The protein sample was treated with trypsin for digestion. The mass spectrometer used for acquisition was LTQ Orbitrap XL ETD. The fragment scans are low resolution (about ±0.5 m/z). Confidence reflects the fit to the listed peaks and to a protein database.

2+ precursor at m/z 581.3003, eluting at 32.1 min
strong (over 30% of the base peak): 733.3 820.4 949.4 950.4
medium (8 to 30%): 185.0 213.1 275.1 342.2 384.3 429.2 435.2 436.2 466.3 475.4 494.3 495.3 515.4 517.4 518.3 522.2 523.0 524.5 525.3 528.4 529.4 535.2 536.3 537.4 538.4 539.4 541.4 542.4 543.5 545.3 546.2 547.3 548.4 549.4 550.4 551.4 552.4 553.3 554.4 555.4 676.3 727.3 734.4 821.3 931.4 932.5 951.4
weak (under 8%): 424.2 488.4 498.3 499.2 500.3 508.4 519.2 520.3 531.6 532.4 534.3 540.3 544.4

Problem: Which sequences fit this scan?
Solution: {"LVESGQLC(cam)GAK": "99%"}

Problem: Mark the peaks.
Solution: 185.0 -> a2, 213.1 -> b2, 275.1 -> y3, 342.2 -> b3, 429.2 -> b4, 435.2 -> y4, 436.2 -> y4 isotope, 475.4 -> y9 2+, 548.4 -> y5, 676.3 -> y6, 727.3 -> b7, 733.3 -> y7, 734.4 -> y7 isotope, 820.4 -> y8, 821.3 -> y8 isotope, 931.4 -> y9-H2O, 949.4 -> y9, 950.4 -> y9 isotope